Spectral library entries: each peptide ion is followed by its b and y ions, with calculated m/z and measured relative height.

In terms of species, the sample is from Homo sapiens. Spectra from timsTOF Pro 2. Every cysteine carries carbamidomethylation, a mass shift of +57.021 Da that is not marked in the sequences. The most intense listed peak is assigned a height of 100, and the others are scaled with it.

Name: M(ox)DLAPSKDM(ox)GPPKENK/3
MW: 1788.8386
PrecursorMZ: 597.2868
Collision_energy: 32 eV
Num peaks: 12
263.070 68 b2
376.154 80 b3
447.191 75 b4
580.292 69 y10++
615.346 95 y5
623.808 98 y11++
672.335 62 y12++
707.853 52 y13++
712.399 42 y6
764.395 70 y14++
765.352 43 b14++
821.909 100 y15++

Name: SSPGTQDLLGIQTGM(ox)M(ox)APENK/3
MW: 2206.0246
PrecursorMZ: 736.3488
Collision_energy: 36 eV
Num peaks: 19
244.129 50 y4++
261.156 45 y2
426.683 54 y7++
487.251 42 y4
505.718 91 y9++
558.288 40 y5
569.747 62 y10++
654.800 59 y12++
673.279 60 b7
705.324 25 y6
767.884 100 y14++
786.363 74 b8
825.397 52 y15++
899.447 68 b9
909.380 5 y8
956.468 10 b10
1010.428 92 y9
1016.988 83 y19++
1138.487 37 y10

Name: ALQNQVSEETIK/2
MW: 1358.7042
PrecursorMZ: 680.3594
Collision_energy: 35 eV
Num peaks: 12
260.197 29 y2
313.187 44 b3
361.245 44 y3
427.230 48 b4
490.287 43 y4
555.289 47 b5
619.330 44 y5
706.362 100 y6
805.430 43 y7
933.489 33 y8
1047.532 24 y9
1175.590 24 y10

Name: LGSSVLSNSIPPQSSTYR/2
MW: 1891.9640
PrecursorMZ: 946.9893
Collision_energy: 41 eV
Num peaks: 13
444.245 42 b5
526.262 26 y4
557.329 43 b6
613.294 53 y5
838.405 60 y7
845.436 28 b9
935.458 100 y8
958.520 47 b10
1048.542 35 y9
1055.573 48 b11
1249.617 25 y11
1336.649 31 y12
1449.733 33 y13

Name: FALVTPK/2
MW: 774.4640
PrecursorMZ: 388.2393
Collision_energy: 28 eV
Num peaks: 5
219.113 48 b2
345.213 59 y3
444.282 100 y4
557.366 44 y5
628.403 78 y6

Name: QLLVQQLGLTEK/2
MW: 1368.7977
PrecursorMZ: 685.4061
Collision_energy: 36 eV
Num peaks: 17
242.150 31 b2
276.155 38 y2
355.234 100 b3
377.203 51 y3
454.302 36 b4
490.287 49 y4
547.309 62 y5
582.361 52 b5
660.393 33 y6
710.420 38 b6
788.451 62 y7
823.504 48 b7
880.525 29 b8
916.510 51 y8
1015.578 63 y9
1128.662 37 y10
1241.746 14 y11

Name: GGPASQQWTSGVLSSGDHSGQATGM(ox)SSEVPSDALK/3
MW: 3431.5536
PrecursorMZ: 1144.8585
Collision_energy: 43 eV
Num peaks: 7
630.346 90 y6
812.369 61 b8
1032.521 95 y10
1038.961 97 y21++
1057.470 65 b11
1188.553 73 y24++
1404.143 100 y28++

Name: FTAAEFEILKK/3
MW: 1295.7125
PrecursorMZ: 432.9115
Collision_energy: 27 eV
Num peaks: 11
275.208 54 y2
388.292 79 y3
391.198 48 b4
489.287 93 y8++
501.376 72 y4
524.805 75 y9++
630.419 52 y5
667.309 100 b6
777.487 62 y6
906.529 37 y7
977.567 46 y8

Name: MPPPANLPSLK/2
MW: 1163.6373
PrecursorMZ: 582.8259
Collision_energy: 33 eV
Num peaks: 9
229.101 52 b2
326.153 100 b3
444.282 69 y4
557.366 45 y5
671.409 39 y6
721.370 49 b7
742.446 9 y7
839.499 58 y8
936.551 70 y9

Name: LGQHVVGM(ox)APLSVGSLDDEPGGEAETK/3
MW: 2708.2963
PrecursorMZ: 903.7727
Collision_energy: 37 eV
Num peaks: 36
248.160 68 y2
377.203 32 y3
419.716 63 b8++
448.240 60 y4
455.234 92 b9++
560.303 50 b11++
603.819 68 b12++
634.367 52 b6
653.353 47 b13++
674.299 36 y13++
681.864 74 b14++
691.326 52 y7
691.389 61 b7
702.810 66 y14++
725.380 100 b15++
752.344 87 y15++
781.922 98 b16++
788.378 84 y8
838.424 45 b8
839.435 29 b17++
900.929 55 y18++
909.461 50 b9
917.421 4 y9
961.470 64 b19++
1032.448 46 y10
1038.475 34 y21++
1119.598 37 b11
1131.539 67 b23++
1147.475 14 y11
1206.630 32 b12
1260.559 42 y12
1282.103 32 b26++
1305.698 44 b13
1347.591 40 y13
1404.613 40 y14
1449.752 25 b15